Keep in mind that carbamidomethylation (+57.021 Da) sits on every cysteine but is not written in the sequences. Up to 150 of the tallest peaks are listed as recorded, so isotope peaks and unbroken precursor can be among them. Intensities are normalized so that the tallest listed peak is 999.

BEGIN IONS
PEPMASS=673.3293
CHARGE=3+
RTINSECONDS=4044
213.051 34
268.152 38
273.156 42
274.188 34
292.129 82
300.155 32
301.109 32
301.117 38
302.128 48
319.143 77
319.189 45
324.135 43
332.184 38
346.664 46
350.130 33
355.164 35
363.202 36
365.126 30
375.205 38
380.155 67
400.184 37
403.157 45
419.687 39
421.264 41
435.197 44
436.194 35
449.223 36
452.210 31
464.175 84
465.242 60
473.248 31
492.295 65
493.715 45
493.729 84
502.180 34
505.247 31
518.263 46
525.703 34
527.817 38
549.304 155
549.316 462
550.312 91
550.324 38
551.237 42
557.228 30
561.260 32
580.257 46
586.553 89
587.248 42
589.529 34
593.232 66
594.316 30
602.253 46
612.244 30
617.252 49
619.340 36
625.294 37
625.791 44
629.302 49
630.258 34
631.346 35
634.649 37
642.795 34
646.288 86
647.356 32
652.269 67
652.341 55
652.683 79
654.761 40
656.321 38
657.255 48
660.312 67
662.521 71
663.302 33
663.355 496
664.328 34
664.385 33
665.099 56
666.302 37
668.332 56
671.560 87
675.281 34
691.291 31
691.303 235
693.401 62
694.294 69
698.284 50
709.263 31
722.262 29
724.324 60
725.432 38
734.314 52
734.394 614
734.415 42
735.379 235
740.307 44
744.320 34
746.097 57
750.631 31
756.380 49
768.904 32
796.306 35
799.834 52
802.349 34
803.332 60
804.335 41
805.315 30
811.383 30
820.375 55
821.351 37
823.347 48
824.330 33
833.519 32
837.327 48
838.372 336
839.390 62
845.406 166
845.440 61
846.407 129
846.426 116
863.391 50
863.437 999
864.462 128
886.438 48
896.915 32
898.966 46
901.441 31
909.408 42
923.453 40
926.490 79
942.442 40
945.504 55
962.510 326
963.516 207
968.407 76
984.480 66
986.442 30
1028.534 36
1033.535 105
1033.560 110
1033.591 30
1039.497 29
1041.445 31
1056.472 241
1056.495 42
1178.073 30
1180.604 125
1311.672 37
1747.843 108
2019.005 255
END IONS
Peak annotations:
274.188,y2
492.295,y4
549.316,y5
663.355,y6
332.184,y6^2+
734.394,y7
863.437,y8
962.510,y9
1033.535,y10
1180.604,y11
301.117,b3
464.175,b4
691.303,b6
838.372,b7
1056.472,b9
845.440,y8-18
846.426,y8-17
473.248,y9-17^2+
768.904,y14-18^2+
886.438,y16-17^2+
213.051,b2-17
820.375,b7-18
821.351,b7-17
968.407,b8-17
292.129,internal-YQ
300.155,internal-AVE
375.205,internal-QVF
550.324,y5 iso1
963.516,y9 iso1
Peptide: NDAYQVFFAVEANGAFVR - secure, 99%
Mods: none | Chemical formula: C93H132N24O27 | Calculated mass: 2016.9694 Da | Precursor error: -1.6 ppm | Matched intensity: 44% | Backbone bonds with an ion: 12 of 17 | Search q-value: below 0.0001 | Neutral mass: 2016.966 Da | Residues the ladder does not order: N1-A3, Q5-V6, A15-F16, V17-R18

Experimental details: The sample derives from Chryseobacterium nematophagum. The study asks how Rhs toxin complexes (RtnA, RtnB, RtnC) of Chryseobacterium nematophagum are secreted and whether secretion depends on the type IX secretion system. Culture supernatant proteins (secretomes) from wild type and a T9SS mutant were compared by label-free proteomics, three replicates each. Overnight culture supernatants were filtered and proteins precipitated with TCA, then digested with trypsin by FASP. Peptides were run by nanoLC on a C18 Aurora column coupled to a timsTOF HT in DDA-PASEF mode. Conditions of this sample: material: culture supernatant (secreted proteins); genotype: wild type; time: overnight culture; extract: TCA precipitation. The proteins were cleaved with trypsin. Note that the instrument was timsTOF HT.